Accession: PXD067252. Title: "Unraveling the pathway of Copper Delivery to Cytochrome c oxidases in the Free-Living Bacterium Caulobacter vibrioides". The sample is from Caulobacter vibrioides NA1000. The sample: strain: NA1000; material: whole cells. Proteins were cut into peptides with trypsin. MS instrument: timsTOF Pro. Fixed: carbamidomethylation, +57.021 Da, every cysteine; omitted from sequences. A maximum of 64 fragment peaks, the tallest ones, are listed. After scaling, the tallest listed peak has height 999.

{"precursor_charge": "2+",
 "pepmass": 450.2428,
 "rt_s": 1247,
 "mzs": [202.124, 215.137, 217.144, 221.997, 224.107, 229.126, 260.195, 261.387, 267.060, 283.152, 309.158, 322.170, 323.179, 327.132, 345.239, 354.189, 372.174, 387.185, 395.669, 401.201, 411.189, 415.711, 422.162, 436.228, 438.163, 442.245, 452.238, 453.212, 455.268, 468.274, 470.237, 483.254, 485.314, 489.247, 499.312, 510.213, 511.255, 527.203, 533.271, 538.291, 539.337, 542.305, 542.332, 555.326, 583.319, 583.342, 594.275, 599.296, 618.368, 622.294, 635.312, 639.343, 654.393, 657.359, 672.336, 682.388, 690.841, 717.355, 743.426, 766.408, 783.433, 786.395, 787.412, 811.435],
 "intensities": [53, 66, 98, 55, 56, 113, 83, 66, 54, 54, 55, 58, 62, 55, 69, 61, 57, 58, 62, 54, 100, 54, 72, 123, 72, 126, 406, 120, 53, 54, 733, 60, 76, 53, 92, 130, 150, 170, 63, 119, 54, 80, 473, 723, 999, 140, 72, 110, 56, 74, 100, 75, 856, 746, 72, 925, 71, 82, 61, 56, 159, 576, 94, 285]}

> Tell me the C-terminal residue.
Lysine [K].

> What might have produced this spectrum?
IEDGPGALK [confident, 99%]

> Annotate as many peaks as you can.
{"260.195": "y2", "485.314": "y5", "542.332": "y6", "657.359": "y7", "786.395": "y8", "468.274": "y5-NH3", "639.343": "y7-H2O", "622.294": "b7-H2O", "215.137": "a2", "327.132": "int DGPG"}

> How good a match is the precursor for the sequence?
Calc. m/z 450.2453, error -5.5 ppm.

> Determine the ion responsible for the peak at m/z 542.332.
m/z 542.332 is labelled y6, which refers to the last 6 residues (GPGALK), charge 1+.

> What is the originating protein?
4-hydroxybenzoate octaprenyltransferase (ubiA, A0A0H3CBU3), residues 280 to 288.

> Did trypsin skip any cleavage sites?
The peptide contains none.